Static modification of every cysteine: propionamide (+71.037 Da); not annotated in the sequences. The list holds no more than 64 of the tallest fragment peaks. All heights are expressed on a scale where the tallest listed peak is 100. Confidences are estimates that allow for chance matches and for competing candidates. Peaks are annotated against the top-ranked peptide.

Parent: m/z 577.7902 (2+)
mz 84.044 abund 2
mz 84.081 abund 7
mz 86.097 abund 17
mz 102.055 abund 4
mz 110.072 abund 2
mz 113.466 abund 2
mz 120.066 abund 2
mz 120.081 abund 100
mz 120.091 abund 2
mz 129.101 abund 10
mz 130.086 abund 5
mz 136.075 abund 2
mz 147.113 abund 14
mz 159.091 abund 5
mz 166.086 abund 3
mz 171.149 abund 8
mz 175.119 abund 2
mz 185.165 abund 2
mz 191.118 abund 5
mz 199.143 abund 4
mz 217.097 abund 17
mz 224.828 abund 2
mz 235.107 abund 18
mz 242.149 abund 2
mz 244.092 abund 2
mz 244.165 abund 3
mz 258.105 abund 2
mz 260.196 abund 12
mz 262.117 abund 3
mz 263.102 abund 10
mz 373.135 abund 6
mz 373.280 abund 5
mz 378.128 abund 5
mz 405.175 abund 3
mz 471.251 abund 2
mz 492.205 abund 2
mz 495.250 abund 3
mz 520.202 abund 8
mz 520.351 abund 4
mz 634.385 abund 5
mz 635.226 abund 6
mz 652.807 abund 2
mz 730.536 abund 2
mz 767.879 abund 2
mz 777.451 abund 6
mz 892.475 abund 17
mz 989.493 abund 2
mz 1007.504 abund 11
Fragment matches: 147.113 -> y1 | 260.196 -> y2 | 373.280 -> y3 | 520.351 -> y4 | 634.385 -> y5 | 777.451 -> y6 | 892.475 -> y7 | 1007.504 -> y8 | 263.102 -> b2 | 378.128 -> b3 | 635.226 -> b5 | 129.101 -> y1-H2O | 130.086 -> y1-NH3 | 989.493 -> y8-H2O | 495.250 -> y8-H2O 2+ | 235.107 -> a2 | 262.117 -> int NF | 373.135 -> int DE[+14.0157]N | 405.175 -> int E[+14.0157]NF | 520.202 -> int DE[+14.0157]NF | 84.081 -> K-NH3 immonium | 86.097 -> L/I immonium | 120.081 -> F immonium
Assignment: FDDE[+14.0157]NFILK [90%]
Formula: C54H79N11O17
Theoretical neutral mass: 1153.5655 Da
Mass error: +0.3 ppm
Explained intensity: 76%
Cleavages seen: 8 of 8
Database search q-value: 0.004
Neutral mass: 1153.566 Da

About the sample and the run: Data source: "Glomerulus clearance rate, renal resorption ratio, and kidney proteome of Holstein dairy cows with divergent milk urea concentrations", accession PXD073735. The sample was taken from Bos taurus. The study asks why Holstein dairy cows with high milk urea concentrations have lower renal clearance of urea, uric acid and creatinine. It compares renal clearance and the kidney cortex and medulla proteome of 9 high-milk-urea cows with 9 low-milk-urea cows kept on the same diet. Recorded for this sample: strain: German Holstein; material: kidney cortex and medulla; medium: total mixed ration, 15% crude protein. Protease: trypsin. MS instrument: Q Exactive HF.